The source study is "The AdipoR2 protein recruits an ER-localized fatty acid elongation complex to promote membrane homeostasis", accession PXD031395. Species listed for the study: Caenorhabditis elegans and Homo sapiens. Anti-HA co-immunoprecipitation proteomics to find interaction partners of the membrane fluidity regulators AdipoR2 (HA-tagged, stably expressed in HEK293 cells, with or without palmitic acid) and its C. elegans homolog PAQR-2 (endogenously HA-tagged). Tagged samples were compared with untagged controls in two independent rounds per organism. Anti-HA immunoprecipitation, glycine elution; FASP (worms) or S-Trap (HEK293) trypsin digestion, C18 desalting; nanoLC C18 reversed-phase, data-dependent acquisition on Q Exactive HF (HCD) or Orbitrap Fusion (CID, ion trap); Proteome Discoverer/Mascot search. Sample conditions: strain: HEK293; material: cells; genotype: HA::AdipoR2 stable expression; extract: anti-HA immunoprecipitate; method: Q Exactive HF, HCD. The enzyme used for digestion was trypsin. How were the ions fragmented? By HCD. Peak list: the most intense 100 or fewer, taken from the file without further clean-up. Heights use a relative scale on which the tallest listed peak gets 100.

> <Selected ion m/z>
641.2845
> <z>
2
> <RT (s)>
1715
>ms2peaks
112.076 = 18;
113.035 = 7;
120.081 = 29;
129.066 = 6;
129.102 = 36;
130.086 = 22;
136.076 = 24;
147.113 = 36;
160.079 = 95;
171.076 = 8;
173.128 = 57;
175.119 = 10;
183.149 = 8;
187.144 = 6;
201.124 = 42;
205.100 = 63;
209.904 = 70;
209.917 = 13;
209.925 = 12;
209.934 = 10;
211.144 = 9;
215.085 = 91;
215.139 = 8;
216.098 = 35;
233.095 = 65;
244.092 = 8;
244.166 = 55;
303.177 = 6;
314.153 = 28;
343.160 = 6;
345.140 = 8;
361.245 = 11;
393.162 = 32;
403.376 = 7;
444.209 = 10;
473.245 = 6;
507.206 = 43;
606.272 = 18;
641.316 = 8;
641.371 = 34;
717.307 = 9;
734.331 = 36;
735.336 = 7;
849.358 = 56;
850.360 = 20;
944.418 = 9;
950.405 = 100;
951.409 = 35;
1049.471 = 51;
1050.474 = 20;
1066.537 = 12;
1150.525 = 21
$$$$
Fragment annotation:
- 147.11: y1
- 244.17: y2
- 393.16: y3
- 507.21: y4
- 606.27: y5
- 734.33: y6
- 849.36: y7
- 950.41: y8
- 1049.47: y9
- 1150.53: y10
- 233.10: b2
- 129.10: y1-H2O
- 130.09: y1-NH3
- 717.31: y6-NH3
- 215.09: b2-H2O
- 314.15: b3-H2O
- 205.10: a2
- 173.13: internal TV-CO
- 201.12: internal TV
- 216.10: internal DQ-CO
- 244.09: internal DQ
- 343.16: internal DQV
- 345.14: internal TDQ
- 444.21: internal VTDQ
- 735.34: y6+i
- 850.36: y7+i
- 951.41: y8+i
- 1050.47: y9+i
Leading candidate: MTVTDQVNC(mmts)PK (confident)
PTMs: methylthio (MMTS) blocking on C9 | Formula: C51H88N14O18S3 | Mass error: -1.5 ppm | Share of listed intensity explained: 70% | Bonds covered: 10 of 10 | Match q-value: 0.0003 | Protein's organism: Homo sapiens